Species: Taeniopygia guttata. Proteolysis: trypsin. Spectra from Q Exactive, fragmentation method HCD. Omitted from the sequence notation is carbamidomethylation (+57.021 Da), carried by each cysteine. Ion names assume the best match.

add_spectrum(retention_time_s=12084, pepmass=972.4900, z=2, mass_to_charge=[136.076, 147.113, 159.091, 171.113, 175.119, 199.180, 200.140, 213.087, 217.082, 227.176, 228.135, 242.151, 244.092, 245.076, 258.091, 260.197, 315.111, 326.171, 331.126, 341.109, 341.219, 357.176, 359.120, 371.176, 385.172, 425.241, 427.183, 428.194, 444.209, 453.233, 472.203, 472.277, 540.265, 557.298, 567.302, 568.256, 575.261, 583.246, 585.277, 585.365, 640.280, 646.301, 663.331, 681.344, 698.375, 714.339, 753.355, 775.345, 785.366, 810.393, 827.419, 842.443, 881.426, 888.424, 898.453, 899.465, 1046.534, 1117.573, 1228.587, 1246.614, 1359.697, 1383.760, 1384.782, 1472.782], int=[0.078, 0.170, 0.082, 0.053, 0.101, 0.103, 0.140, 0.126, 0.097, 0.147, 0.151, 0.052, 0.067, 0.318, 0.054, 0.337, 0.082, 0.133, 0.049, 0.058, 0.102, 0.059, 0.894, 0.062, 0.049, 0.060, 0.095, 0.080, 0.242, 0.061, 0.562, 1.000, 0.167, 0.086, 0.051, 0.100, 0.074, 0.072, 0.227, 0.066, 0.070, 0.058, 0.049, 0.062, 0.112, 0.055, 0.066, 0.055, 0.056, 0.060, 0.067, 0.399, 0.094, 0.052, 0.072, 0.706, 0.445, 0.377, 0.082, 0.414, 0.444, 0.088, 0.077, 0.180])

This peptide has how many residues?
A total of 17 residues.

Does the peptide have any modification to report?
No.

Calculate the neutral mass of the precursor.
M = (m/z − 1.00728) × 2 = 1942.965 Da.

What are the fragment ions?
147.11 -> y1 +K, 260.20 -> y2 +I, 472.28 -> y4 +PD, 585.37 -> y5 +L, 842.44 -> y7 +PC, 899.47 -> y8 +G, 1046.53 -> y9 +F, 1117.57 -> y10 +A, 1246.61 -> y11 +E, 1359.70 -> y12 +L, 1472.78 -> y13 +L, 245.08 -> b2 +DE, 359.12 -> b3 +N, 472.20 -> b4 +L, 698.38 -> b6 +LL, 827.42 -> b7 +E, 898.45 -> b8 +A, 341.11 -> b3-H2O, 568.26 -> b5-NH3, 681.34 -> b6-NH3, 810.39 -> b7-NH3, 881.43 -> b8-NH3, 217.08 -> a2, 331.13 -> a3, 444.21 -> a4, 199.18 -> LL-CO internal, 200.14 -> NL-CO internal, 213.09 -> PD internal, 227.18 -> LL internal, 228.14 -> NL internal, 244.09 -> EN internal, 258.09 -> PC internal, 315.11 -> GPC internal, 326.17 -> LPD internal, 341.22 -> NLL internal, 357.18 -> ENL internal, 371.18 -> PCL internal, 428.19 -> GPCL internal

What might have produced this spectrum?
1) DENLLLEAFGPCLPDIK, probability 99%